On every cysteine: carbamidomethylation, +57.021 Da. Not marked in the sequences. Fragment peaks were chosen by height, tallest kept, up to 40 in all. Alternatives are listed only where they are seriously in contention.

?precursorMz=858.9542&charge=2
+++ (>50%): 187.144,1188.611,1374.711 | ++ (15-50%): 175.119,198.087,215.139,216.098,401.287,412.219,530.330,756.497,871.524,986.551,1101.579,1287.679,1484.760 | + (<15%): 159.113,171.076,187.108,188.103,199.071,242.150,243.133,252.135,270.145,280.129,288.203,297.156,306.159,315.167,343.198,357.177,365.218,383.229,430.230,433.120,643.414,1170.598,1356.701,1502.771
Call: TLQSVSDDDLLELIR
Confidence: 0.99
Other possibilities: n/a
Theoretical neutral mass: 1715.8941 Da
Precursor mass error: -0.2 ppm
Bond coverage: 13 of 14
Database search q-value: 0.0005
From protein: Protein disulfide-isomerase A6 homolog (LOC118268073, A0A9R0EJ32)
Protein positions: 21-35
Species: Spodoptera frugiperda
Measured neutral mass: 1715.894 Da
Specificity: one end was not made by the enzyme
Residues whose order the peaks leave open: T1-L2
Annotated peaks: 159.113 -> SV-CO internal, 175.119 -> y1+, 187.108 -> SV internal, 187.144 -> a2+, 188.103 -> QS-CO internal, 198.087 -> QS-H2O internal, 215.139 -> b2+, 216.098 -> QS internal, 242.150 -> LQ internal, 243.133 -> LE internal, 288.203 -> y2+, 297.156 -> QSV-H2O internal, 315.167 -> QSV internal, 343.198 -> b3+, 401.287 -> y3+, 412.219 -> b4-H2O+, 430.230 -> b4+, 433.120 -> SDDD internal, 530.330 -> y4+, 643.414 -> y5+, 756.497 -> y6+, 871.524 -> y7+, 986.551 -> y8+, 1101.579 -> y9+, 1170.598 -> y10-H2O+, 1188.611 -> y10+, 1287.679 -> y11+, 1356.701 -> y12-H2O+, 1374.711 -> y12+, 1484.760 -> y13-H2O+, 1502.771 -> y13+

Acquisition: Species listed for the study: Spodoptera frugiperda and Trichoplusia ni. Conditions of this sample: strain: Sf21; material: cells; extract: tryptic peptides, high pH reversed-phase prefractionated; method: MaxQuant Andromeda peak list, HCD FTMS. The digestion used trypsin. Multiply charged fragments may be listed at their singly charged m/z, since the data were charge-deconvoluted.